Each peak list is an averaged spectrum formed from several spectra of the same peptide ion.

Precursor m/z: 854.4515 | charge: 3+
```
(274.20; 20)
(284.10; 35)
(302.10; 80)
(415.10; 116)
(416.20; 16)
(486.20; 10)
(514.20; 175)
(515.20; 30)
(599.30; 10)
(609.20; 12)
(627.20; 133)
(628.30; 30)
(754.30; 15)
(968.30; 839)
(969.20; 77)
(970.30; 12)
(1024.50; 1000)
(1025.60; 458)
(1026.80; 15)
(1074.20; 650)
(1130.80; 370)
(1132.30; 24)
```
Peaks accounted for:
b2-H2O	284.10
b2	302.10
b3	415.10
b3 iso1	416.20
b4	514.20
b4 iso1	515.20
b5	627.20
b5 iso1	628.30
y18++	968.30
y19++	1024.50
y20++	1074.20
y21++	1130.80
Call: DWLVIPDAAAAYIYEAVNKVSPR
Match probability: 0.60

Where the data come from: The sample derives from Gallus gallus. Fragmentation technique: CID. Fragment m/z values are accurate only to about 0.5.